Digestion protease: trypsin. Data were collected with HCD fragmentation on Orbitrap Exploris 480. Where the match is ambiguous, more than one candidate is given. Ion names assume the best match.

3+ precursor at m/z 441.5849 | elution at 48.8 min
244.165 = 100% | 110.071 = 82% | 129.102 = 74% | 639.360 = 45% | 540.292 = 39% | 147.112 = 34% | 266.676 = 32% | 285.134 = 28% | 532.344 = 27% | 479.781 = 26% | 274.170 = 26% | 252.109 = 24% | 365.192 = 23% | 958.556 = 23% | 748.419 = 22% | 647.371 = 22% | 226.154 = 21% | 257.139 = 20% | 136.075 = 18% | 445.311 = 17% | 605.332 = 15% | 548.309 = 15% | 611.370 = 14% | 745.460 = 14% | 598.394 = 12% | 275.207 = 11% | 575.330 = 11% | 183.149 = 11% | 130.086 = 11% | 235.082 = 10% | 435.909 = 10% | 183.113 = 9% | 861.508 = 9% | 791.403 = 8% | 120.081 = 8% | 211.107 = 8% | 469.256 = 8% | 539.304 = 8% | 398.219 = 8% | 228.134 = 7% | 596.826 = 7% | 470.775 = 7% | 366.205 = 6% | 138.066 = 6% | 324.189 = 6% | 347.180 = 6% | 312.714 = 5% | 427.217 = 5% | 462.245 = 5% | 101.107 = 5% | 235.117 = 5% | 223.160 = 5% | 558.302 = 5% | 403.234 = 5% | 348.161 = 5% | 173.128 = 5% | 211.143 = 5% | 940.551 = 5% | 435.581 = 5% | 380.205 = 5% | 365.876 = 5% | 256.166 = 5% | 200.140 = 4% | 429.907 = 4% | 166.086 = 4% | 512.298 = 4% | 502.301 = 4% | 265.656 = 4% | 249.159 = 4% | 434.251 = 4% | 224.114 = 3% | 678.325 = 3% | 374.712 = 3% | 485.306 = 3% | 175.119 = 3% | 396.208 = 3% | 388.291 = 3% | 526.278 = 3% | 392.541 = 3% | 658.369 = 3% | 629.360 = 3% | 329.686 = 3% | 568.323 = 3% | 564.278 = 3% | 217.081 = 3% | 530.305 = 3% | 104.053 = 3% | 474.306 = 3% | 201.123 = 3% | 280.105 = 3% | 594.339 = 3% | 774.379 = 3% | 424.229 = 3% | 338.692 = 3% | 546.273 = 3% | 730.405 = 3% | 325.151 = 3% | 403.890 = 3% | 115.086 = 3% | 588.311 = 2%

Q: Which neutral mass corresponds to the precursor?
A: The m/z less the proton mass (1.00728), all multiplied by 3, is 1321.733 Da.

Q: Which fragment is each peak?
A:
y1	147.112
y2	275.207
y3	388.291
y4	445.311
y4²⁺	223.160
y5	532.344
y5²⁺	266.676
y6	647.371
y6²⁺	324.189
y7	748.419
y7²⁺	374.712
y8	861.508
y9	958.556
y9²⁺	479.781
y10²⁺	548.309
y10³⁺	365.876
y11²⁺	605.332
y11³⁺	403.890
b2	228.134
b3	365.192
b4	462.245
b5	575.330
b6²⁺	338.692
b7	791.403
b7²⁺	396.208
y1-H2O	129.102
y1-NH3	130.086
y6-H2O	629.360
y7-H2O	730.405
y9-H2O	940.551
y9-H2O²⁺	470.775
y10-H2O²⁺	539.304
b2-NH3	211.107
b3-H2O	347.180
b5-NH3	558.302
b6-H2O	658.369
b6-H2O²⁺	329.686
b7-NH3	774.379
a2	200.140
a4	434.251
precursor-H2O³⁺	435.581
precursor-NH3³⁺	435.909
int(PL-CO)	183.149
int(PL)	211.143
int(TD)	217.081
int(NH-CO)	224.114
int(HP)	235.117
int(NH)	252.109
int(PLTD)	427.217
imm. K	101.107
imm. H	110.071

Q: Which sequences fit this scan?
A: LNHPLTDSGLKK
Confidence in the match: 99%